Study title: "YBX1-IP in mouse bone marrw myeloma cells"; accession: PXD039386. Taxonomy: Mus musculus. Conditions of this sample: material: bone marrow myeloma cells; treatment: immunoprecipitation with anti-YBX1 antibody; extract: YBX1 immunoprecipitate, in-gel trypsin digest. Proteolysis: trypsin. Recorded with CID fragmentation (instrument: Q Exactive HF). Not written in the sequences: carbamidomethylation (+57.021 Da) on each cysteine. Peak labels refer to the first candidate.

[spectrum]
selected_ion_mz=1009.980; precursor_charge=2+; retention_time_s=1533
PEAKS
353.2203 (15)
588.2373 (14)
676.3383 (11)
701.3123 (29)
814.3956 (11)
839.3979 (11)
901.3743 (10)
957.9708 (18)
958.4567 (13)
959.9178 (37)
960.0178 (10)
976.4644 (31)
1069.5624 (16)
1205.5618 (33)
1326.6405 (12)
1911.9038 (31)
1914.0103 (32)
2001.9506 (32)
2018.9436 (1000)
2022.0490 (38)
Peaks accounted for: 1205.5618 is y11, 976.4644 is y8, 701.3123 is b7, 588.2373 is b6, 958.4567 is y8-H2O, 839.3979 is y7, 814.3956 is b8, 676.3383 is y6
Potential peptides:
1) DESGQALLAASHYASDEVR [90%]
PTMs: none; Molecular formula: C84H131N25O33; Monoisotopic mass: 2017.9341 Da; Backbone bonds with an ion: 6 of 18; Source protein: Spectrin alpha chain, non-erythrocytic 1 (Sptan1, P16546); Taxon: Mus musculus; Specificity: one end was not made by the enzyme; Residues whose order the peaks leave open: D1-A6, A9-S11, A14-R19